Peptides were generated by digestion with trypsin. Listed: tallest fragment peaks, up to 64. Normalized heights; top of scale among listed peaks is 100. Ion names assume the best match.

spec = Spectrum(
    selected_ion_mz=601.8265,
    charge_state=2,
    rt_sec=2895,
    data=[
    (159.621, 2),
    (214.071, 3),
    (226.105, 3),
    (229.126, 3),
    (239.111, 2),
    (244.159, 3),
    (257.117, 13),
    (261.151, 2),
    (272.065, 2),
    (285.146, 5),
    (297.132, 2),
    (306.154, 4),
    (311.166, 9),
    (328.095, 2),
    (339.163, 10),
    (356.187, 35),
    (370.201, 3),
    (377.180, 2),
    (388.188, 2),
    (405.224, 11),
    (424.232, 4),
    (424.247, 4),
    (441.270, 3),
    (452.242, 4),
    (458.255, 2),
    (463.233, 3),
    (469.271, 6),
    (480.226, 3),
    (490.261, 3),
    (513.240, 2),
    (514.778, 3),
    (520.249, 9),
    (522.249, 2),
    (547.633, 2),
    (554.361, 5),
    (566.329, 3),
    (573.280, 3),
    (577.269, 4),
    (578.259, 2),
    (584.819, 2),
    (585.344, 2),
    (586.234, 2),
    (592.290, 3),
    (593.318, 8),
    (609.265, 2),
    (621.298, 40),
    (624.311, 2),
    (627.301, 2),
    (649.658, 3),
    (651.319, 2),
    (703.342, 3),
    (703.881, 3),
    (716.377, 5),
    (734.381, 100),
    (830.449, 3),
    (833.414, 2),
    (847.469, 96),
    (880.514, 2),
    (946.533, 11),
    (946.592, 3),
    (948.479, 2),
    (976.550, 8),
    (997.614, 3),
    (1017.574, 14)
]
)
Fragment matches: 306.154 y(2) +MR; 405.224 y(3) +V; 520.249 y(4) +D; 621.298 y(5) +T; 734.381 y(6) +L; 946.533 y(8) +LV; 1017.574 y(9) +A; 257.117 b(3) +ANA; 370.201 b(4) +L; 469.271 b(5) +V; 716.377 y(6)-H2O; 239.111 b(3)-H2O; 452.242 b(5)-NH3; 229.126 a(3); 593.318 precursor-NH3++
First choice: ANALVLTDVMR
Certainty: 0.99
Mass error: -8.7 ppm
Share of listed intensity explained: 45%
Observed mass: 1201.638 Da
Order not fixed by the main ion series: A1-N2, M10-R11